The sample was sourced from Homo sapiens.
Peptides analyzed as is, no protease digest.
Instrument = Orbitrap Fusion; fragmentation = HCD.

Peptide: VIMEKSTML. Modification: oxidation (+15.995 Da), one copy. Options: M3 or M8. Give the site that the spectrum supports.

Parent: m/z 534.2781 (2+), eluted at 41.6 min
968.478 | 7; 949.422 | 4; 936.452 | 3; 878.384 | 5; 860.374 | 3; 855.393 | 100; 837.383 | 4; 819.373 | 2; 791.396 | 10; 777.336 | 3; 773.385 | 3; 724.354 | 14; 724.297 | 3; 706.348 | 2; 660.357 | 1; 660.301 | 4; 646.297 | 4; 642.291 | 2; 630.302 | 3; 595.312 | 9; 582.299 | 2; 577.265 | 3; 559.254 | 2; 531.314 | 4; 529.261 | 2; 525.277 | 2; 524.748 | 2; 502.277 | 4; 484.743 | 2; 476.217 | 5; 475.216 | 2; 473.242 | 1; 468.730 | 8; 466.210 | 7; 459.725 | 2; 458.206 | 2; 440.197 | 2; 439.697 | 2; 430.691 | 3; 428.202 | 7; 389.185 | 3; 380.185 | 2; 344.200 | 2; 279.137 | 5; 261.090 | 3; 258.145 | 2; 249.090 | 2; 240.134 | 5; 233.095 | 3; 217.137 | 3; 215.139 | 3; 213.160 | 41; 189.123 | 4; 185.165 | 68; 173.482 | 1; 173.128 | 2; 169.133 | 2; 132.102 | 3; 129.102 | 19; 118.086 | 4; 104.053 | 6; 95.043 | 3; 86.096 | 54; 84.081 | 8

M8 fits y2 at 279.137, y5 at 595.312 and y6 at 724.354; the alternative, M3, fails to. Modified at M8: VIMEKSTM[Oxidation]L.

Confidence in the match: 0.99
Labelled peaks: y1 (132.102), y2 (279.137), y3 (380.185), y5 (595.312), y6 (724.354), y7 (855.393), y7++ (428.202), y8 (968.478), y8++ (484.743), b2 (213.160), b3 (344.200), b4 (473.242), b8 (936.452), b8++ (468.730), y2-CH4SO (215.139), y5-CH4SO (531.314), y6-CH4SO (660.357), y6-H2O (706.348), y7-CH4SO (791.396), y7-H2O (837.383), b8-H2O++ (459.725), a2 (185.165), prec-CH4SO++ (502.277), prec-H2O++ (525.277), internal ME-CO (233.095), internal EK-H2O (240.134), internal TM[Oxidation] (249.090), internal EK (258.145), internal ME (261.090), internal MEK (389.185), internal MEKS (476.217), Imm-K-NH3 (84.081), Imm-L/I (86.096), Imm-M (104.053)